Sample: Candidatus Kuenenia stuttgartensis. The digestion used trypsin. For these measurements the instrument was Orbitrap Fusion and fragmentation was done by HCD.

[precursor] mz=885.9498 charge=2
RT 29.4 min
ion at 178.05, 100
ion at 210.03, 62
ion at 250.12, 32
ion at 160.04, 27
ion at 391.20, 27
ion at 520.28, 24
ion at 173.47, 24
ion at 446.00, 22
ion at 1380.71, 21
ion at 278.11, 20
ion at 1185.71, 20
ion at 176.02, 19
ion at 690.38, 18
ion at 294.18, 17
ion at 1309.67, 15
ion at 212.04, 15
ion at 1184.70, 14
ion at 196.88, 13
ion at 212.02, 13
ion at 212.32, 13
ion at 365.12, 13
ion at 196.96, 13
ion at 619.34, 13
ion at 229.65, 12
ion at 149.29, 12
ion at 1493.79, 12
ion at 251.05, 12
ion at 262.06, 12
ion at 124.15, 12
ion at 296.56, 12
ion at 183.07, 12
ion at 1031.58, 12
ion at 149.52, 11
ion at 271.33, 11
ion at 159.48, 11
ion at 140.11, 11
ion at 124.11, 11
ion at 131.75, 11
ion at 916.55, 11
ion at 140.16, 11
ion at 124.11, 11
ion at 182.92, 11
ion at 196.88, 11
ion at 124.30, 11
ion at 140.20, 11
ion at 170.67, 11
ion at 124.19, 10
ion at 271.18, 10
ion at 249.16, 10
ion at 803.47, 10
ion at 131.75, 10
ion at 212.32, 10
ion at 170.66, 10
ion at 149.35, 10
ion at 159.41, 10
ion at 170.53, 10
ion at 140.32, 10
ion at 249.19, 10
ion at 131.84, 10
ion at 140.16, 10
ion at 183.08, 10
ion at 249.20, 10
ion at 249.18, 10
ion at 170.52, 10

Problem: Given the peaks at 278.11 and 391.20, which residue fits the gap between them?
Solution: gap=113.09; residue=leucine or isoleucine (L/I); residue mass=113.08

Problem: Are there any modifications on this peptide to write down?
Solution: The answer is no.

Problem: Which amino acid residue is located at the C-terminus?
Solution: Lysine, written K.

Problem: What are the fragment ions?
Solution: 520.28 -> y5, 619.34 -> y6, 690.38 -> y7, 803.47 -> y8, 916.55 -> y9, 1031.58 -> y10, 1309.67 -> y12, 1380.71 -> y13, 1493.79 -> y14, 278.11 -> b2, 391.20 -> b3, 250.12 -> a2

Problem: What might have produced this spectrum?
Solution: NYLADYDLLAVSANTK (99%)

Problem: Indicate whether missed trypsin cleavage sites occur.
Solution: No missed cleavages.